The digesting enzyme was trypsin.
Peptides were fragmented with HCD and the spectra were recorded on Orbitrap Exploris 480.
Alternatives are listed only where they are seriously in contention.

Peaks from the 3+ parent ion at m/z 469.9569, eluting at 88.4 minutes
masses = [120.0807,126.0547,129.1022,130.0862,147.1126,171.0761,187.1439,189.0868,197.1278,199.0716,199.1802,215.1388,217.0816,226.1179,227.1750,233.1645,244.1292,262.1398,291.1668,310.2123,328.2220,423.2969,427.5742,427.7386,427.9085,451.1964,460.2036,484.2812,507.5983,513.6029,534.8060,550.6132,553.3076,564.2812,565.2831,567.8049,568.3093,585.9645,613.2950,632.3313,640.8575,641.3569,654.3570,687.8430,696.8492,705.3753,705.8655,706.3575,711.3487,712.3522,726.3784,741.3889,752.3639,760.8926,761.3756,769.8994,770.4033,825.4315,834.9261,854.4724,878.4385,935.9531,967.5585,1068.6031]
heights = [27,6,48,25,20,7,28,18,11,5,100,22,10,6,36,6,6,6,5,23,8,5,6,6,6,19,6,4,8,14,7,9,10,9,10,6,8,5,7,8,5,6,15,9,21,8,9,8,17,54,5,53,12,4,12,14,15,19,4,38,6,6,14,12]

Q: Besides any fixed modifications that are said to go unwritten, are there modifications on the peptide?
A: No, none to report.

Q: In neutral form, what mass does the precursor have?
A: Neutral mass = 3 × (m/z − 1.00728) = 1406.849 Da.

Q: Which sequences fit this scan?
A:
1) LLLTLLSTSYRK | 99%

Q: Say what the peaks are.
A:
  129.1022 y1-H2O
  130.0862 y1-NH3
  147.1126 y1
  199.1802 a2
  227.1750 b2
  310.2123 LLT-H2O internal
  328.2220 LLT internal
  423.2969 b4-H2O
  427.7386 y7++
  484.2812 y8++
  534.8060 y9++
  553.3076 y4
  654.3570 y5
  741.3889 y6
  854.4724 y7
  967.5585 y8
  1068.6031 y9

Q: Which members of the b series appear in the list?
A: b2.

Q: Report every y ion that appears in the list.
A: y1, y4, y5, y6, y7, y8 and y9.

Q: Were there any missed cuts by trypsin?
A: 1, after R11.